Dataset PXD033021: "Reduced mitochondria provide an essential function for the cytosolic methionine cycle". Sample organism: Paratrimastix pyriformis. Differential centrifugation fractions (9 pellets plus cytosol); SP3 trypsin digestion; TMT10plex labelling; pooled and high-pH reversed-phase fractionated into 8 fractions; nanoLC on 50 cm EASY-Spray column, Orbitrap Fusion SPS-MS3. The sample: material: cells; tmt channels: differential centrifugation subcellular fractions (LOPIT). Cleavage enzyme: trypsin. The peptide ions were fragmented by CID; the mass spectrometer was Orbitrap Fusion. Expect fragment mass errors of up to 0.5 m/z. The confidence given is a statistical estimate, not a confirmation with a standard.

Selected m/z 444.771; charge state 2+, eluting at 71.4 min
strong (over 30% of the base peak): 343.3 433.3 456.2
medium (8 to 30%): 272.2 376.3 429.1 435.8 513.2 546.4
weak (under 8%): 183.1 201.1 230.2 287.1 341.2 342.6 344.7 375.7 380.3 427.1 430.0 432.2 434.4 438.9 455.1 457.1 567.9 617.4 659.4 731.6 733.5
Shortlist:
1. (ac)-SAAAIGK(tmt) (99%)
Formula: C36[13C]4H70N9[15N]O12
Share of listed intensity explained: 90%
Bond coverage: 5 of 6
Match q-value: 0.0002
Protein match: MIP plasma membrane transporter (PAPYR_2035, A0ABQ8UVS4)
Measured neutral mass: 887.527 Da
Assignments: 376.3 is y1+ +K(tmt), 433.3 is y2+ +G, 546.4 is y3+ +I, 617.4 is y4+ +A, 344.7 is y5++ +A, 272.2 is b3+ +(ac)-SAA, 343.3 is b4+ +A, 456.2 is b5+ +I, 513.2 is b6+ +G, 435.8 is p-H2O++, 434.4 is y2+ isotope, 457.1 is b5+ isotope